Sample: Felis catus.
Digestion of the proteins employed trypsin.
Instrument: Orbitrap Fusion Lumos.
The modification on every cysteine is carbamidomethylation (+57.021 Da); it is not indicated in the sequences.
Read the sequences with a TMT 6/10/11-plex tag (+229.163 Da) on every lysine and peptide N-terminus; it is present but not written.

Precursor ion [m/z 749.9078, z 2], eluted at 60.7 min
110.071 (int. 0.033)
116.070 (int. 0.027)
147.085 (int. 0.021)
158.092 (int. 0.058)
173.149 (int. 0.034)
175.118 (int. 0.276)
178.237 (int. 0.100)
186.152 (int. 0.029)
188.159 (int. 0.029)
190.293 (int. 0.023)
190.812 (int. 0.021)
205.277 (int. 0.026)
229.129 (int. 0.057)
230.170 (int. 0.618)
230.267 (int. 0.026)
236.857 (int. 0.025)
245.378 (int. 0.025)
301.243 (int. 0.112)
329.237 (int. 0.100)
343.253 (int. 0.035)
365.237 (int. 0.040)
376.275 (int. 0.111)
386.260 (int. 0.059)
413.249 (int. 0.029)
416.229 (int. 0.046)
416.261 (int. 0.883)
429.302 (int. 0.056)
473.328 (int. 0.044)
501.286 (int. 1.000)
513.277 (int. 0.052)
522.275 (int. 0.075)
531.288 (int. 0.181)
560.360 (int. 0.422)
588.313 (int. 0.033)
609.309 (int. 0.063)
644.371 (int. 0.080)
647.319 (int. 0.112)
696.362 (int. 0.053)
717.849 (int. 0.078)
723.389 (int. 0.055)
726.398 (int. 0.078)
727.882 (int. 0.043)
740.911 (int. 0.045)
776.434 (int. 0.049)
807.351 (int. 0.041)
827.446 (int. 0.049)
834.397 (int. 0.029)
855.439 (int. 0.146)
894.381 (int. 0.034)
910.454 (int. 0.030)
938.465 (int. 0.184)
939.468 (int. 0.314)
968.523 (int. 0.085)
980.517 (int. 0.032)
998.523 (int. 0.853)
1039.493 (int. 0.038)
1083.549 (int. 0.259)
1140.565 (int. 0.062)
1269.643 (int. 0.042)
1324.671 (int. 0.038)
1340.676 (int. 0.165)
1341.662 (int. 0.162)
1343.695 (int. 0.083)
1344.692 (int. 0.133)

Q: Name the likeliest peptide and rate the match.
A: VGDPQELN(deam)GIAR 0.99

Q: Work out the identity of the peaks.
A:
y1	175.118
y4	416.261
y5	531.288
y6	644.371
y9	998.523
b1	329.237
b2	386.260
b3	501.286
b5	726.398
b6	855.439
b7	968.523
b8	1083.549
b9	1140.565
y1-NH3	158.092
y2-NH3	229.129
y9-H2O	980.517
a1	301.243
a6	827.446
tag ion	230.170

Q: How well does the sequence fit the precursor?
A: Calculated m/z 749.9068 implies an error of +1.4 ppm.

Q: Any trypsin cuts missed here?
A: The peptide contains none.

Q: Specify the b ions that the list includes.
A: b1, b2, b3, b5, b6, b7, b8 and b9.

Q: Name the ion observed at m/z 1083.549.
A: The peak at m/z 1083.549 is the ion b8, which here means the first 8 residues (VGDPQELN), charge 1+.